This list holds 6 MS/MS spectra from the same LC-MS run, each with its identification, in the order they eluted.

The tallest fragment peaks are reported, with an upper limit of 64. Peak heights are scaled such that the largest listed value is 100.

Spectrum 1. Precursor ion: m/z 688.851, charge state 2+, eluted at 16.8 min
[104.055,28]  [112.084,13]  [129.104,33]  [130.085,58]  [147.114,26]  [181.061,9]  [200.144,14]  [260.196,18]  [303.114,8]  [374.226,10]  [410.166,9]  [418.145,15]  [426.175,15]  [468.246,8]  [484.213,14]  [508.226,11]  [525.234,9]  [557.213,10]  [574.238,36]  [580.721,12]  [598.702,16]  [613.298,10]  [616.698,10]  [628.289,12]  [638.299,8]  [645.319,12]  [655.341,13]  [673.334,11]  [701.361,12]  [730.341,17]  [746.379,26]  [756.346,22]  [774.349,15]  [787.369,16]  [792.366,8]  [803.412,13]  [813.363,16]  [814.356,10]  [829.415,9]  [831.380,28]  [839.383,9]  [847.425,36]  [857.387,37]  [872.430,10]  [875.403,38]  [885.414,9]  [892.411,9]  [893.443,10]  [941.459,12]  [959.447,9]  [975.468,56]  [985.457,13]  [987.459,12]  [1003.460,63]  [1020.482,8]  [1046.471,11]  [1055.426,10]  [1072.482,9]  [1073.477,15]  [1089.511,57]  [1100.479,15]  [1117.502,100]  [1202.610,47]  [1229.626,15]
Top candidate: MGNDRVTTQNLK
Probability correct: 99%
Share of listed intensity explained: 52%; Source protein: Large ribosomal subunit protein uL3 (rplC, Q8NT09); Protein positions: 170-181
Ions assigned:
[104.055,28](immonium M)  [112.084,13](unknown)  [129.104,33](y1-H2O)  [130.085,58](y1-NH3)  [147.114,26](y1)  [181.061,9](unknown)  [200.144,14](unknown)  [260.196,18](y2)  [303.114,8](b3)  [374.226,10](unknown)  [410.166,9](unknown)  [418.145,15](b4)  [426.175,15](unknown)  [468.246,8](unknown)  [484.213,14](unknown)  [508.226,11](unknown)  [525.234,9](unknown)  [557.213,10](b5-NH3)  [574.238,36](b5)  [580.721,12](unknown)  [598.702,16](unknown)  [613.298,10](unknown)  [616.698,10](unknown)  [628.289,12](unknown)  [638.299,8](unknown)  [645.319,12](unknown)  [655.341,13](unknown)  [673.334,11](unknown)  [701.361,12](unknown)  [730.341,17](unknown)  [746.379,26](unknown)  [756.346,22](b7-H2O)  [774.349,15](b7)  [787.369,16](unknown)  [792.366,8](unknown)  [803.412,13](unknown)  [813.363,16](unknown)  [814.356,10](unknown)  [829.415,9](unknown)  [831.380,28](unknown)  [839.383,9](unknown)  [847.425,36](unknown)  [857.387,37](b8-H2O)  [872.430,10](unknown)  [875.403,38](b8)  [885.414,9](unknown)  [892.411,9](unknown)  [893.443,10](unknown)  [941.459,12](unknown)  [959.447,9](unknown)  [975.468,56](a9)  [985.457,13](b9-H2O)  [987.459,12](unknown)  [1003.460,63](b9)  [1020.482,8](unknown)  [1046.471,11](unknown)  [1055.426,10](unknown)  [1072.482,9](unknown)  [1073.477,15](unknown)  [1089.511,57](a10)  [1100.479,15](b10-NH3)  [1117.502,100](b10)  [1202.610,47](unknown)  [1229.626,15](unknown)

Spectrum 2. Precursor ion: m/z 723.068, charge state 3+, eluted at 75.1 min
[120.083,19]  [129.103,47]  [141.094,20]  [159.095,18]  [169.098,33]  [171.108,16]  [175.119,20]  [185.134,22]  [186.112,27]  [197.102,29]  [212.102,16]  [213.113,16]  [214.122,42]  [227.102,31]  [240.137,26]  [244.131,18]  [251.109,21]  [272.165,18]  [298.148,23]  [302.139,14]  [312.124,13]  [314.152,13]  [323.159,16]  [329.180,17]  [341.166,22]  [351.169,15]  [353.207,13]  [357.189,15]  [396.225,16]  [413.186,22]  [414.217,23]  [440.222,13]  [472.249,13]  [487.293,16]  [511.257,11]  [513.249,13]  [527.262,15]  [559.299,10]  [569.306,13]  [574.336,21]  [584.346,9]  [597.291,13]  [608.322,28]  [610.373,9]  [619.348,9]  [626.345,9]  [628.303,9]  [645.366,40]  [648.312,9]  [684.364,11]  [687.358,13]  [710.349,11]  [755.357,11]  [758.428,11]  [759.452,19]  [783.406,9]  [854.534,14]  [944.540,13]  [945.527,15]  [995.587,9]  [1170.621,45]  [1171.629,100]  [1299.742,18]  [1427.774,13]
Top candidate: VNIGTAALEKPEWIASAIQR
Probability correct: 90%
Share of listed intensity explained: 17%; Source protein: 1-(5-phosphoribosyl)-5-[(5-phosphoribosylamino)methylideneamino] imidazole-4-carboxamide isomerase (hisA, O68602); Protein positions: 100-119
Ions assigned:
[120.083,19](unknown)  [129.103,47](unknown)  [141.094,20](unknown)  [159.095,18](unknown)  [169.098,33](unknown)  [171.108,16](unknown)  [175.119,20](y1)  [185.134,22](unknown)  [186.112,27](unknown)  [197.102,29](unknown)  [212.102,16](unknown)  [213.113,16](unknown)  [214.122,42](b2)  [227.102,31](unknown)  [240.137,26](unknown)  [244.131,18](unknown)  [251.109,21](unknown)  [272.165,18](unknown)  [298.148,23](unknown)  [302.139,14](unknown)  [312.124,13](unknown)  [314.152,13](unknown)  [323.159,16](unknown)  [329.180,17](unknown)  [341.166,22](unknown)  [351.169,15](unknown)  [353.207,13](unknown)  [357.189,15](unknown)  [396.225,16](unknown)  [413.186,22](unknown)  [414.217,23](unknown)  [440.222,13](unknown)  [472.249,13](unknown)  [487.293,16](y4)  [511.257,11](unknown)  [513.249,13](unknown)  [527.262,15](unknown)  [559.299,10](unknown)  [569.306,13](unknown)  [574.336,21](y5)  [584.346,9](unknown)  [597.291,13](unknown)  [608.322,28](unknown)  [610.373,9](unknown)  [619.348,9](unknown)  [626.345,9](unknown)  [628.303,9](unknown)  [645.366,40](y6)  [648.312,9](unknown)  [684.364,11](unknown)  [687.358,13](unknown)  [710.349,11](unknown)  [755.357,11](unknown)  [758.428,11](unknown)  [759.452,19](unknown)  [783.406,9](unknown)  [854.534,14](unknown)  [944.540,13](y8)  [945.527,15](unknown)  [995.587,9](unknown)  [1170.621,45](y10)  [1171.629,100](unknown)  [1299.742,18](unknown)  [1427.774,13](y12)

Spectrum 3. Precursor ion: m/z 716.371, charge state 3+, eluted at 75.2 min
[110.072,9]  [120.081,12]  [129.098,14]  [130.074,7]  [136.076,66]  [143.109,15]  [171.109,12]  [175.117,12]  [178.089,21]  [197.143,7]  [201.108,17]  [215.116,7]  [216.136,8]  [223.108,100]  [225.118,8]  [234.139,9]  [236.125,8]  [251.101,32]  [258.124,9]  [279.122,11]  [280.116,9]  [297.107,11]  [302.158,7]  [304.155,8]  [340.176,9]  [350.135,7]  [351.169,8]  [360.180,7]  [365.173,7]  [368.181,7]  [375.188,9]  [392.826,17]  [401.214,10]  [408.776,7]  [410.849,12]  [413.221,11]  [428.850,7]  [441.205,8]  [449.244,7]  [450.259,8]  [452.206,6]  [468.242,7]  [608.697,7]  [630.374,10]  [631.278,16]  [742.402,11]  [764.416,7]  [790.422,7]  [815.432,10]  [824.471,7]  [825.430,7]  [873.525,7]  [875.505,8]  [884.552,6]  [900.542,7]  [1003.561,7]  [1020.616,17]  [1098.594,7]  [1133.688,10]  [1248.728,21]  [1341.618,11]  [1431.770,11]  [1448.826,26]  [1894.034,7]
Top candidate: SYADYVAEDIKIREFLSK
Probability correct: 90%
Share of listed intensity explained: 40%; Source protein: Small ribosomal subunit protein uS3 (rpsC, Q8NT01); Protein positions: 27-44
Ions assigned:
[110.072,9](unknown)  [120.081,12](immonium F)  [129.098,14](unknown)  [130.074,7](unknown)  [136.076,66](immonium Y)  [143.109,15](unknown)  [171.109,12](unknown)  [175.117,12](unknown)  [178.089,21](unknown)  [197.143,7](unknown)  [201.108,17](unknown)  [215.116,7](unknown)  [216.136,8](y2-H2O)  [223.108,100](a2)  [225.118,8](unknown)  [234.139,9](unknown)  [236.125,8](unknown)  [251.101,32](b2)  [258.124,9](unknown)  [279.122,11](unknown)  [280.116,9](unknown)  [297.107,11](unknown)  [302.158,7](unknown)  [304.155,8](unknown)  [340.176,9](unknown)  [350.135,7](internal YAD)  [351.169,8](unknown)  [360.180,7](unknown)  [365.173,7](unknown)  [368.181,7](unknown)  [375.188,9](unknown)  [392.826,17](unknown)  [401.214,10](unknown)  [408.776,7](unknown)  [410.849,12](unknown)  [413.221,11](unknown)  [428.850,7](unknown)  [441.205,8](unknown)  [449.244,7](unknown)  [450.259,8](unknown)  [452.206,6](unknown)  [468.242,7](unknown)  [608.697,7](unknown)  [630.374,10](unknown)  [631.278,16](unknown)  [742.402,11](unknown)  [764.416,7](unknown)  [790.422,7](unknown)  [815.432,10](unknown)  [824.471,7](unknown)  [825.430,7](unknown)  [873.525,7](unknown)  [875.505,8](y7-NH3)  [884.552,6](unknown)  [900.542,7](unknown)  [1003.561,7](unknown)  [1020.616,17](y8)  [1098.594,7](unknown)  [1133.688,10](y9)  [1248.728,21](y10)  [1341.618,11](unknown)  [1431.770,11](y12-NH3)  [1448.826,26](y12)  [1894.034,7](unknown)

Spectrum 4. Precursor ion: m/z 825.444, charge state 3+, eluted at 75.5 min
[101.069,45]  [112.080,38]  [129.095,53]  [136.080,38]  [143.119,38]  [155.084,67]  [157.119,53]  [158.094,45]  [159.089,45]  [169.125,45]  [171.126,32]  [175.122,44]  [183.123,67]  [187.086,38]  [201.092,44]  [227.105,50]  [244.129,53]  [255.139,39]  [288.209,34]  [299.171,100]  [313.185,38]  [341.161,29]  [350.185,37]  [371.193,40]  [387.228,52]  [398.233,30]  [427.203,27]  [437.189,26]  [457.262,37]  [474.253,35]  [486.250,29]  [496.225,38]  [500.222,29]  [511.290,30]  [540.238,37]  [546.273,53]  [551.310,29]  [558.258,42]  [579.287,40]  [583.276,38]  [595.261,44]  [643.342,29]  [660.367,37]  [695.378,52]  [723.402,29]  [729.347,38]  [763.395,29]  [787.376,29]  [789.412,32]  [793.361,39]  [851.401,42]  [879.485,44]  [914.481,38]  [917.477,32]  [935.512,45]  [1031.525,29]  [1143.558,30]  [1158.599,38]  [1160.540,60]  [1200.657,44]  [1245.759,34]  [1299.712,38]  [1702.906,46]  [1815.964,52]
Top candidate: PLRNVDRTPPAVWEALLAGNER
Probability correct: 90%
Share of listed intensity explained: 21%; Source protein: Carbonic anhydrase (Cgl2670, Q8NMA8); Protein positions: 2-23
Ions assigned:
[101.069,45](unknown)  [112.080,38](unknown)  [129.095,53](unknown)  [136.080,38](unknown)  [143.119,38](unknown)  [155.084,67](unknown)  [157.119,53](unknown)  [158.094,45](y1-NH3)  [159.089,45](immonium W)  [169.125,45](unknown)  [171.126,32](unknown)  [175.122,44](y1)  [183.123,67](unknown)  [187.086,38](unknown)  [201.092,44](y3-NH3²⁺)  [227.105,50](unknown)  [244.129,53](unknown)  [255.139,39](unknown)  [288.209,34](unknown)  [299.171,100](unknown)  [313.185,38](unknown)  [341.161,29](unknown)  [350.185,37](unknown)  [371.193,40](unknown)  [387.228,52](unknown)  [398.233,30](unknown)  [427.203,27](unknown)  [437.189,26](unknown)  [457.262,37](unknown)  [474.253,35](unknown)  [486.250,29](unknown)  [496.225,38](unknown)  [500.222,29](unknown)  [511.290,30](unknown)  [540.238,37](unknown)  [546.273,53](y5)  [551.310,29](unknown)  [558.258,42](unknown)  [579.287,40](unknown)  [583.276,38](unknown)  [595.261,44](unknown)  [643.342,29](unknown)  [660.367,37](unknown)  [695.378,52](b6)  [723.402,29](unknown)  [729.347,38](unknown)  [763.395,29](unknown)  [787.376,29](unknown)  [789.412,32](unknown)  [793.361,39](unknown)  [851.401,42](unknown)  [879.485,44](unknown)  [914.481,38](unknown)  [917.477,32](unknown)  [935.512,45](b8-NH3)  [1031.525,29](unknown)  [1143.558,30](unknown)  [1158.599,38](y10)  [1160.540,60](unknown)  [1200.657,44](b11-NH3)  [1245.759,34](unknown)  [1299.712,38](b12-NH3)  [1702.906,46](b15)  [1815.964,52](b16)

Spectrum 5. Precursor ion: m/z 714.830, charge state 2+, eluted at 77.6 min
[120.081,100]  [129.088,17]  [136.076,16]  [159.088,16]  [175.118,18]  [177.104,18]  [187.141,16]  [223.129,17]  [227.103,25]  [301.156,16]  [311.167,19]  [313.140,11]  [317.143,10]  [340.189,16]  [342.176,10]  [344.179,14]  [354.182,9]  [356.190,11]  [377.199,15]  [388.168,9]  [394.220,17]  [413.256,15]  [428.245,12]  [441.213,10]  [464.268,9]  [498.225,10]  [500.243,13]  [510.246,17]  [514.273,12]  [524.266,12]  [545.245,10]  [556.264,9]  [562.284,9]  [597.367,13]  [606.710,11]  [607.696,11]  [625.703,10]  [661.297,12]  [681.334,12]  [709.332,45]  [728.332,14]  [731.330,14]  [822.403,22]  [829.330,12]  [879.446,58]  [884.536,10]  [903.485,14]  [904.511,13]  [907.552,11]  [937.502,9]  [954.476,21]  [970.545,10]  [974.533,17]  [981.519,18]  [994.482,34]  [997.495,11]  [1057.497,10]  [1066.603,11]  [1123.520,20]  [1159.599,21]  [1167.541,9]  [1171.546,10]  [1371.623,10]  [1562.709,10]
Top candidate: TGFEDGLFSNWR
Probability correct: 99%
Share of listed intensity explained: 28%; Source protein: 3-isopropylmalate dehydratase small subunit (leuD, Q8NQV7); Protein positions: 36-47
Ions assigned:
[120.081,100](immonium F)  [129.088,17](unknown)  [136.076,16](unknown)  [159.088,16](unknown)  [175.118,18](y1)  [177.104,18](unknown)  [187.141,16](unknown)  [223.129,17](unknown)  [227.103,25](unknown)  [301.156,16](unknown)  [311.167,19](unknown)  [313.140,11](unknown)  [317.143,10](unknown)  [340.189,16](unknown)  [342.176,10](unknown)  [344.179,14](unknown)  [354.182,9](unknown)  [356.190,11](unknown)  [377.199,15](unknown)  [388.168,9](unknown)  [394.220,17](unknown)  [413.256,15](unknown)  [428.245,12](unknown)  [441.213,10](unknown)  [464.268,9](unknown)  [498.225,10](unknown)  [500.243,13](unknown)  [510.246,17](unknown)  [514.273,12](unknown)  [524.266,12](unknown)  [545.245,10](y4-NH3)  [556.264,9](unknown)  [562.284,9](y4)  [597.367,13](unknown)  [606.710,11](unknown)  [607.696,11](unknown)  [625.703,10](unknown)  [661.297,12](unknown)  [681.334,12](unknown)  [709.332,45](y5)  [728.332,14](unknown)  [731.330,14](unknown)  [822.403,22](unknown)  [829.330,12](unknown)  [879.446,58](y7)  [884.536,10](unknown)  [903.485,14](unknown)  [904.511,13](unknown)  [907.552,11](unknown)  [937.502,9](unknown)  [954.476,21](unknown)  [970.545,10](unknown)  [974.533,17](unknown)  [981.519,18](unknown)  [994.482,34](y8)  [997.495,11](unknown)  [1057.497,10](unknown)  [1066.603,11](unknown)  [1123.520,20](y9)  [1159.599,21](unknown)  [1167.541,9](unknown)  [1171.546,10](unknown)  [1371.623,10](unknown)  [1562.709,10](unknown)

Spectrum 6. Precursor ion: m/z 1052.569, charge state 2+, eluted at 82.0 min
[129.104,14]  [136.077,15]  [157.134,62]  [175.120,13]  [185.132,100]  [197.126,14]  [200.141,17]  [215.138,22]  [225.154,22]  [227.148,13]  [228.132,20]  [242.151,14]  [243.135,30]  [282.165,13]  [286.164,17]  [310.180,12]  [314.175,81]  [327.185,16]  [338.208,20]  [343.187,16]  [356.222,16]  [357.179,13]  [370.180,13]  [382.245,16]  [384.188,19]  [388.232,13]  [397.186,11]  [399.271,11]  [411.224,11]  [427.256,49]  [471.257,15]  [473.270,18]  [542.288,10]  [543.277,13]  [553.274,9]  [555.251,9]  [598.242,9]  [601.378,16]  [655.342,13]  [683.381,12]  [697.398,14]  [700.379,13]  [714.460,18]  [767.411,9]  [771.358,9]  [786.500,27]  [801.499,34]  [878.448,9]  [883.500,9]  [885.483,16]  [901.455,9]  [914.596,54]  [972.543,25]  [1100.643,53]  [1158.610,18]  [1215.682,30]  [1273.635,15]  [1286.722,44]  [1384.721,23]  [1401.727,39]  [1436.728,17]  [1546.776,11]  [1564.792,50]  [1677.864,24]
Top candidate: AIELLYDADADLSLIQGRK
Probability correct: 99%
Share of listed intensity explained: 49%; Source protein: Ketol-acid reductoisomerase (NADP(+)) (ilvC, Q57179); Protein positions: 2-20
Ions assigned:
[129.104,14](y1-H2O)  [136.077,15](immonium Y)  [157.134,62](a2)  [175.120,13](unknown)  [185.132,100](unknown)  [197.126,14](unknown)  [200.141,17](unknown)  [215.138,22](internal IE-CO)  [225.154,22](unknown)  [227.148,13](unknown)  [228.132,20](unknown)  [242.151,14](internal IQ)  [243.135,30](internal IE)  [282.165,13](unknown)  [286.164,17](unknown)  [310.180,12](unknown)  [314.175,81](b3)  [327.185,16](unknown)  [338.208,20](unknown)  [343.187,16](unknown)  [356.222,16](unknown)  [357.179,13](unknown)  [370.180,13](unknown)  [382.245,16](unknown)  [384.188,19](unknown)  [388.232,13](unknown)  [397.186,11](unknown)  [399.271,11](unknown)  [411.224,11](unknown)  [427.256,49](b4)  [471.257,15](unknown)  [473.270,18](unknown)  [542.288,10](unknown)  [543.277,13](unknown)  [553.274,9](unknown)  [555.251,9](unknown)  [598.242,9](unknown)  [601.378,16](y5)  [655.342,13](unknown)  [683.381,12](unknown)  [697.398,14](unknown)  [700.379,13](unknown)  [714.460,18](y6)  [767.411,9](unknown)  [771.358,9](unknown)  [786.500,27](unknown)  [801.499,34](y7)  [878.448,9](unknown)  [883.500,9](unknown)  [885.483,16](unknown)  [901.455,9](unknown)  [914.596,54](y8)  [972.543,25](unknown)  [1100.643,53](y10)  [1158.610,18](unknown)  [1215.682,30](y11)  [1273.635,15](unknown)  [1286.722,44](y12)  [1384.721,23](y13-NH3)  [1401.727,39](y13)  [1436.728,17](unknown)  [1546.776,11](y14-H2O)  [1564.792,50](y14)  [1677.864,24](y15)

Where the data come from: The sample comes from Corynebacterium glutamicum ATCC 13032. The study examines how the soil bacterium Corynebacterium glutamicum adjusts its proteome to iron limitation during growth in glucose minimal medium. Wild-type cells were grown with regular (36 µM) or low (1 µM) iron in biological triplicates, with technical replicates, and harvested in late exponential phase. They were analysed by shotgun nanoLC-MS/MS and SWATH-MS quantification. Experimental condition: strain: ATCC 13032; genotype: wild type; material: cells; medium: glucose minimal medium; time: late exponential phase; treatment: regular iron; dose: 36 µM iron. Proteins were subjected to digestion with trypsin. Note that the instrument was TripleTOF 6600.